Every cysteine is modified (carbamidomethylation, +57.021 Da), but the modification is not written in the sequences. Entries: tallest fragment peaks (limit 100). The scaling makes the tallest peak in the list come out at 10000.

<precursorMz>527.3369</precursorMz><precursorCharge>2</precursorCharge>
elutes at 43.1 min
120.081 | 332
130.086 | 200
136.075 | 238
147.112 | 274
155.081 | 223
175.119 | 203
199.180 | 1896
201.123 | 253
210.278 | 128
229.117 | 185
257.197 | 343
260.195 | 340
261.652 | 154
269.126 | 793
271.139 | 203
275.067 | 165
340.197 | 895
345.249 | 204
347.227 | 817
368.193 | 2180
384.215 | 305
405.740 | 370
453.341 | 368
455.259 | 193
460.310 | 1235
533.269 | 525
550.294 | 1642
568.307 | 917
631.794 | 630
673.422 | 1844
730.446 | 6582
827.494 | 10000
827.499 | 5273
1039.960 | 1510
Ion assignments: 730.45 y7; 827.50 y8; 368.19 int. PGNV; 199.18 a2; 673.42 y6; 460.31 y4; 568.31 int. PGNVIS; 347.23 y3; 269.13 int. PGN; 405.74 y8-NH3 2+; 260.20 y2; 147.11 y1; 201.12 int. IS; 155.08 int. PG; 271.14 int. GNV; 130.09 y1-NH3
Assignment: LIPGNVISLK
Conf.: very strong, 99%
Other candidates: none in contention
Modifications: none | Precursor error: -0.1 ppm | Share of listed intensity explained: 56% | Bond coverage: 7 of 9 | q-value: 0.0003 | Residues whose order the peaks leave open: N5-V6

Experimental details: Sampled organism(s): Chlamydomonas reinhardtii. The sample: material: cells, membrane-enriched pellet; treatment: control (UV-B blocked); time: 16 h; medium: High Salt Medium. Digestion enzyme: trypsin. Analysis was carried out on Q Exactive HF.